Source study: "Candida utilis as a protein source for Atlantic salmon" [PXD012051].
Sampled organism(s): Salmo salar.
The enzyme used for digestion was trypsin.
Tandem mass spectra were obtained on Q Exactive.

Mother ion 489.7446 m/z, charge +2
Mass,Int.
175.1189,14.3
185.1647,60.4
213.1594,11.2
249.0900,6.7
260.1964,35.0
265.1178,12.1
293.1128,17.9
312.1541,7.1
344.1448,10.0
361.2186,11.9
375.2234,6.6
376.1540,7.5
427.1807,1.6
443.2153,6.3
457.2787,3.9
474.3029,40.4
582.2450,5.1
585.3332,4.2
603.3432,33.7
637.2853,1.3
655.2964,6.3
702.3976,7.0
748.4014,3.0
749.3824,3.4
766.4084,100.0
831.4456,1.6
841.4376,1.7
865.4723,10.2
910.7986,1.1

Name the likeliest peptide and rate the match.
M(ox)EVDIDIK 0.99

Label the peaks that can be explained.
260.20 [y2]; 344.14 [EVD internal]; 376.15 [b3]; 312.15 [b3-64]; 702.40 [y6]; 249.09 [a2]; 375.22 [y3]; 443.22 [VDID internal]; 655.30 [b6-64]; 831.45 [y7]; 427.18 [b4-64]
Probably mixed in: LVYEISVR, charge 2, m/z 489.78; its peaks: 175.12 [y1]; 213.16 [b2]; 361.22 [y3]; 474.30 [y4]; 603.34 [y5]; 766.41 [y6]; 865.47 [y7]